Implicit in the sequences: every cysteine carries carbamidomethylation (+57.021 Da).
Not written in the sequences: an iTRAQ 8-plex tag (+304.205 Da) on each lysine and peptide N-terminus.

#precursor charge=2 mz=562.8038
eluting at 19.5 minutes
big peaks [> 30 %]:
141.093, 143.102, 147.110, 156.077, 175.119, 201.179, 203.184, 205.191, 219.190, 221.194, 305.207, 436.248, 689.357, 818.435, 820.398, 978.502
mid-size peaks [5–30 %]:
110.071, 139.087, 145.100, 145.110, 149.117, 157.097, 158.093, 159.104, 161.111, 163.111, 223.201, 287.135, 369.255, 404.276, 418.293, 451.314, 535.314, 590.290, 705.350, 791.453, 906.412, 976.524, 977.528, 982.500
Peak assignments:
y1-NH3 158.093
y1 175.119
y2-NH3 287.135
b1 436.248
b2 535.314
y5 590.290
y6 689.357
Peptide matches:
1. MVSAQER: 90%
Calculated monoisotopic mass: 1123.5962 Da; Precursor error: -2.8 ppm; Explained intensity: 19%; Bonds covered: 3 of 6; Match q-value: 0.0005; Cleavage: one end was not made by the enzyme; Order not shown by the fragments: S3-E6

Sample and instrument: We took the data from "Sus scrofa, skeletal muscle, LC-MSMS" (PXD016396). Sampled organism(s): Sus scrofa domesticus. Protein digestion was performed with trypsin. The measurements used Orbitrap Fusion as the mass spectrometer and HCD for fragmentation.